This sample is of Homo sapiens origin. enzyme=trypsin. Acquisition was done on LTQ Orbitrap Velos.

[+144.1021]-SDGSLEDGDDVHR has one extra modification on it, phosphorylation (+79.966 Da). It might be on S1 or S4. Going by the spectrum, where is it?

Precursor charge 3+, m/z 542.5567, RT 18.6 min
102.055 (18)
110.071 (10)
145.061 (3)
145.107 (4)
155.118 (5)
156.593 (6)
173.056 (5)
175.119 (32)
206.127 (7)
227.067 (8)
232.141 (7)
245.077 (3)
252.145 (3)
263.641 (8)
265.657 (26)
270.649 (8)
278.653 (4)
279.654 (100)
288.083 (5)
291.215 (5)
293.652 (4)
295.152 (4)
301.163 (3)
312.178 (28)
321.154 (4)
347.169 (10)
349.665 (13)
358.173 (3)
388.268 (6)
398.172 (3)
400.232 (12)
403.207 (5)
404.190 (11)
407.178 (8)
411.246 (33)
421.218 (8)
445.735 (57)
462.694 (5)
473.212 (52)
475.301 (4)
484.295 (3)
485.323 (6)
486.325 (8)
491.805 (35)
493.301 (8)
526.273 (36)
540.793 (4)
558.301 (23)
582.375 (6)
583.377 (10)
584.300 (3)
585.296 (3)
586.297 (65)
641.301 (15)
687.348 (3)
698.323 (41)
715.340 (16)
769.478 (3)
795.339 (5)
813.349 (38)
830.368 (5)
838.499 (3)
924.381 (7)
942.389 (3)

The site of modification is S4; the peptide is [+144.1021]-SDGS[+79.9663]LEDGDDVHR. Judged by b1 at 232.141, b2 at 347.169 and b3 at 404.190, the fit is to S4 and not to S1.

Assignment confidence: 0.99
Ions assigned:
  175.119 y1
  312.178 y2
  156.593 y2++
  411.246 y3
  206.127 y3++
  526.273 y4
  263.641 y4++
  641.301 y5
  321.154 y5++
  698.323 y6
  349.665 y6++
  813.349 y7
  407.178 y7++
  942.389 y8
  232.141 b1
  347.169 b2
  404.190 b3
  295.152 y2-NH3
  795.339 y7-H2O
  398.172 y7-H2O++
  924.381 y8-H2O
  462.694 y8-H2O++
  473.212 b4-H3PO4
  586.297 b5-H3PO4
  715.340 b6-H3PO4
  830.368 b7-H3PO4
  145.061 int(DG-CO)
  173.056 int(DG)
  227.067 int(ED-H2O)
  245.077 int(ED)
  288.083 int(DGD)
  102.055 immonium E
  110.071 immonium H